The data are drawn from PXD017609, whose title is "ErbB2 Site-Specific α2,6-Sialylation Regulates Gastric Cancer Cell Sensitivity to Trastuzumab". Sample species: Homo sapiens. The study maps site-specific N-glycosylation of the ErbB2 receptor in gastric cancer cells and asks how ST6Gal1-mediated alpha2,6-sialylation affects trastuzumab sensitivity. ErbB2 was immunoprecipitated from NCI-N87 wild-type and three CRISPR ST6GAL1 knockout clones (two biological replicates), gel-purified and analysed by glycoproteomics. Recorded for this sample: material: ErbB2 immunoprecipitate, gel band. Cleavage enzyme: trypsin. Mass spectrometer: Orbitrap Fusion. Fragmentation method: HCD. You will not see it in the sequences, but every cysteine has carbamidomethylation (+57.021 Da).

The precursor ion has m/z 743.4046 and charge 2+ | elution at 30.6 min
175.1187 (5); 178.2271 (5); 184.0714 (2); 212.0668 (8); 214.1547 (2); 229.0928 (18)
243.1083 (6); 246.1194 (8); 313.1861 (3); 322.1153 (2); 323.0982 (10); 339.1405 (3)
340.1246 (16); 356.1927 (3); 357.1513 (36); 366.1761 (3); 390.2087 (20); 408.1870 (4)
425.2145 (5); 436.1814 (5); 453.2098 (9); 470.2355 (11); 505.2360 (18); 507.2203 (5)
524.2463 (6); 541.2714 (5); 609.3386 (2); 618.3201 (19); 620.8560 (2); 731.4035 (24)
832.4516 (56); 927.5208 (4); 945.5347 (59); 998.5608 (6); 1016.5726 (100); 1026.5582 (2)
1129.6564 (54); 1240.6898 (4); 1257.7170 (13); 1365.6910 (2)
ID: NNQLALTLIDTNR
How sure: 0.99
Could also be: none in contention
Molecular formula: C62H108N20O22 | Matched intensity: 90% | Bond coverage: 10 of 12 | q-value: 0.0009 | Neutral mass: 1484.795 Da
Assignments:
175.12 → y1+
212.07 → b2-NH3+
229.09 → b2+
243.11 → int NQ
313.19 → int QLA
339.14 → b3-H2O+
340.12 → b3-NH3+
356.19 → int NQL
357.15 → b3+
390.21 → y3+
453.21 → b4-NH3+
470.24 → b4+
505.24 → y4+
524.25 → b5-NH3+
541.27 → b5+
618.32 → y5+
731.40 → y6+
832.45 → y7+
927.52 → y8-H2O+
945.53 → y8+
998.56 → y9-H2O+
1016.57 → y9+
1129.66 → y10+
1240.69 → y11-NH3+
1257.72 → y11+